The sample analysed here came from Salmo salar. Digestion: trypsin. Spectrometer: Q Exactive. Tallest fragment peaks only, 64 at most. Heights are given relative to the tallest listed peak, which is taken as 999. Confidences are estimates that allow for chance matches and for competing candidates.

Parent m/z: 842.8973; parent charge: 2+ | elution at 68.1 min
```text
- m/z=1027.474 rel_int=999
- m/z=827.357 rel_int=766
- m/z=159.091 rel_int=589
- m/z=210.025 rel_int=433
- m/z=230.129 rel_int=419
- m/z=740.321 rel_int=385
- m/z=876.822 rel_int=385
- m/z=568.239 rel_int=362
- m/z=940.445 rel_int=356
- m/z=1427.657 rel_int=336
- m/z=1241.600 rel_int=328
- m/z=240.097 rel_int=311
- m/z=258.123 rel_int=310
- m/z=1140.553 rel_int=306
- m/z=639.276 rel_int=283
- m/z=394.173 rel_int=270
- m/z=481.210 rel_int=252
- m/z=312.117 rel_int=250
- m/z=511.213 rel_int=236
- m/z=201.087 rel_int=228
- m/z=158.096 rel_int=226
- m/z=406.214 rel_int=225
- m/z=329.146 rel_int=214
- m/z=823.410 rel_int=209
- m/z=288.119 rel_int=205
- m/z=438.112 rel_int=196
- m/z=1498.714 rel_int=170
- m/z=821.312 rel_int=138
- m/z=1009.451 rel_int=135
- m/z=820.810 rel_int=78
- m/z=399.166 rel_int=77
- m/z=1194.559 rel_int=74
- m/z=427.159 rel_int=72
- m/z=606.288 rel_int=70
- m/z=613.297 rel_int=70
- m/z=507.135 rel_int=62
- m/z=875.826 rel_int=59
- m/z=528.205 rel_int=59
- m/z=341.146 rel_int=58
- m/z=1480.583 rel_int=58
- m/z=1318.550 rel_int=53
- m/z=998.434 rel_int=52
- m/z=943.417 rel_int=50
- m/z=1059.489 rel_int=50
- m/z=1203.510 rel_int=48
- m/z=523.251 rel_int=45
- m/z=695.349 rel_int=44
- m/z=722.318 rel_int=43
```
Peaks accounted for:
  394.173 y3
  481.210 y4
  568.239 y5
  639.276 y6
  740.321 y7
  827.357 y8
  940.445 y9
  1027.474 y10
  1140.553 y11
  1241.600 y12
  1427.657 y14
  1498.714 y15
  258.123 b2
  722.318 y7-H2O
  1009.451 y10-H2O
  230.129 a2
  288.119 GET internal
  159.091 imm W
Candidate sequences: {"WAGETLSLSTASSSC(+57.02)K": "99%"}
Precursor error: +1.6 ppm; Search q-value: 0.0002; From protein: Protein LEG1 homolog (LOC106607754, A0A1S3S853); Specificity: one end was not made by the enzyme; Order not fixed by the main ion series: G3-E4, S14-K16